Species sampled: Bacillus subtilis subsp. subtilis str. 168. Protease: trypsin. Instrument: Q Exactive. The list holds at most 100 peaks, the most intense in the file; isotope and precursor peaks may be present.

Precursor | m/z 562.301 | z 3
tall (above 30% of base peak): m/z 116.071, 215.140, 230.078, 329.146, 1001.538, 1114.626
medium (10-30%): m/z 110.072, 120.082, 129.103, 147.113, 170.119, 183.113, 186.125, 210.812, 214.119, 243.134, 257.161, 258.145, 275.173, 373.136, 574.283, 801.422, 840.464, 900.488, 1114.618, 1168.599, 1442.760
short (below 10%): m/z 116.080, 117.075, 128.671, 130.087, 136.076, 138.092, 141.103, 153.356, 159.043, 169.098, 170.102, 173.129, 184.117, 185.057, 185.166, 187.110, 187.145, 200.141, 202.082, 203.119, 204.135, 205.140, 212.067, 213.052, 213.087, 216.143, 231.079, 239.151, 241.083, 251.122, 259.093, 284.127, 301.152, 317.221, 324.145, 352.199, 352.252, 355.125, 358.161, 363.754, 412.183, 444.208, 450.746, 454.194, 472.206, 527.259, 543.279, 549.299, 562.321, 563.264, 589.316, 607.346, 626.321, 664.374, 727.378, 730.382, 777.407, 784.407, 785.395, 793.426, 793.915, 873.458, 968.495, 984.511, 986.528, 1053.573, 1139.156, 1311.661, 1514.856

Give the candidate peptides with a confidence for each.
VE(me)DNVLTVARPSDQK
Est. probability: 0.90

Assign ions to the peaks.
- 215.140: a2
- 1001.538: y9
- 230.078: DN internal
- 329.146: DNV internal
- 258.145: y2-NH3
- 243.134: b2
- 900.488: y8
- 129.103: y1-H2O
- 1114.618: y10
- 275.173: y2
- 147.113: y1
- 257.161: y2-H2O
- 801.422: y7
- 214.119: NV internal
- 1442.760: y13
- 574.283: y5
- 186.125: NV-CO internal
- 373.136: E(me)DN internal
- 130.087: y1-NH3
- 216.143: a2 iso1
- 259.093: E(me)D internal
- 355.125: E(me)DN-H2O internal
- 138.092: y2^2
- 472.206: b4
- 607.346: y11^2
- 241.083: E(me)D-H2O internal
- 444.208: a4
- 664.374: y12^2
- 784.407: y7-NH3
- 793.426: y14^2
- 984.511: y9-NH3
- 358.161: b3
- 730.382: y6
- 785.395: b7
- 202.082: DN-CO internal
- 454.194: b4-H2O
- 450.746: y8^2
- 231.079: DN internal iso1
- 549.299: y10-NH3^2

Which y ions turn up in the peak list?
y1, y2, y5, y6, y7, y8, y9, y10, y11, y12, y13 and y14.

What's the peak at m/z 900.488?
The signal at m/z 900.488 corresponds to y8, namely the last 8 residues (VARPSDQK), charge 1+.

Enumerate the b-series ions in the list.
b2, b3, b4 and b7.

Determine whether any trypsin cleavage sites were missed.
It has none.